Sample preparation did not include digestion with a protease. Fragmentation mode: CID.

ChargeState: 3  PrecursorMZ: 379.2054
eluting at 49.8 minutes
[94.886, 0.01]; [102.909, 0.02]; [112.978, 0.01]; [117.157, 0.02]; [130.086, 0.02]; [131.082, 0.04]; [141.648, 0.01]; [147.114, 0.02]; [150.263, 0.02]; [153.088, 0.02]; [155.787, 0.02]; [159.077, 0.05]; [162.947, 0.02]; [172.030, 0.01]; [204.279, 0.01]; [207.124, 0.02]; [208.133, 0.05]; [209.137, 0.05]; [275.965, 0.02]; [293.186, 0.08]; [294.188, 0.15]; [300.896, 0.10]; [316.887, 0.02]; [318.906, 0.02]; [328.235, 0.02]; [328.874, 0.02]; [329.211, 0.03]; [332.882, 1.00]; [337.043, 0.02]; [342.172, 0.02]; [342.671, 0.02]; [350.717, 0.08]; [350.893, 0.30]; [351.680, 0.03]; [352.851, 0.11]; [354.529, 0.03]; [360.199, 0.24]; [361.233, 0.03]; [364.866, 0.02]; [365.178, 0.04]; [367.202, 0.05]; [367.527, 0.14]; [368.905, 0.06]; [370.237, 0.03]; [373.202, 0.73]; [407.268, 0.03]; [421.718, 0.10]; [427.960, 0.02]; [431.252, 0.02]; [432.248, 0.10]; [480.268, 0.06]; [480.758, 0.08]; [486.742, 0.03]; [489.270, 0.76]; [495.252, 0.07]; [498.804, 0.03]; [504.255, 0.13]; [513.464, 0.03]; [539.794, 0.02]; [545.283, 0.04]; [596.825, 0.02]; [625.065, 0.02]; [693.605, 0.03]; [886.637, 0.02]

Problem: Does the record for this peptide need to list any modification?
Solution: Negative.

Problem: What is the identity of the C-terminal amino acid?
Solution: K = lysine.

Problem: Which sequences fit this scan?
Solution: GTNYRHLFK
Reliability: confident

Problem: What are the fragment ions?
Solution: 130.086 (y1-NH3+), 131.082 (a2+), 147.114 (y1+), 159.077 (b2+), 350.717 (y5++), 360.199 (y8+++), 365.178 (b6++), 373.202 (precursor-H2O+++), 407.268 (y3+), 421.718 (b7++), 432.248 (y6++), 480.758 (y7-NH3++), 486.742 (b8-NH3++), 489.270 (y7++), 495.252 (b8++), 539.794 (y8++)